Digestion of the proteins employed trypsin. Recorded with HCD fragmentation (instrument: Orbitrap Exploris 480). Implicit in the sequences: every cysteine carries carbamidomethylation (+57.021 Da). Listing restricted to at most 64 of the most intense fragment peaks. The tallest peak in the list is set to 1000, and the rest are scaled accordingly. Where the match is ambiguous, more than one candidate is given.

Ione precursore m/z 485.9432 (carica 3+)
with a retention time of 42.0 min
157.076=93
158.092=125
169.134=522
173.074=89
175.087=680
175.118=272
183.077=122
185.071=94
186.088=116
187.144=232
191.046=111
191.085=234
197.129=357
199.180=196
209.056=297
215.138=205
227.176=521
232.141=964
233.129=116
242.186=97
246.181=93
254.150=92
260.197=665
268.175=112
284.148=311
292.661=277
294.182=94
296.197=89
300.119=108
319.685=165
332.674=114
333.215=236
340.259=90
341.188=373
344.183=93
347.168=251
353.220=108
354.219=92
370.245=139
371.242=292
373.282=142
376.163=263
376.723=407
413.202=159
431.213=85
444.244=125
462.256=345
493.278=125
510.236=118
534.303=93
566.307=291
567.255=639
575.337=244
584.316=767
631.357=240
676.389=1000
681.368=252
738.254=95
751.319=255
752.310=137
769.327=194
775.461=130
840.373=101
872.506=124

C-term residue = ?
K (lysine).

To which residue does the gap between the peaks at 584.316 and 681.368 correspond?
It works out to 97.052, which fits proline (P) (residue mass 97.053).

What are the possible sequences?
KRPSDPVTIESVK (confidence 0.99)

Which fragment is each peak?
ion	m/z
y2+	246.181
b2-NH3+	268.175
b5-NH3++	284.148
b5++	292.661
internal PSD	300.119
b6-NH3++	332.674
y3+	333.215
b6++	341.188
internal TIE	344.183
internal DPVT	413.202
internal TIES	431.213
y4-H2O+	444.244
y4+	462.256
b5-H2O+	566.307
y5+	575.337
b5+	584.316
y6+	676.389
b6+	681.368
y7+	775.461
y8+	872.506

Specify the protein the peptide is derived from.
Peroxisomal multifunctional enzyme type 2 (101745499, A0A8R2AN00), residues 257 to 269.

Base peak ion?
At m/z 676.389: y6+, corresponding to the last 6 residues (TIESVK), charge 1+.

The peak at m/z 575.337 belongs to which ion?
Assignment for m/z 575.337: y5+, i.e. the last 5 residues (IESVK), charge 1+.

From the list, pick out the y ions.
y2, y3, y4, y5, y6, y7 and y8.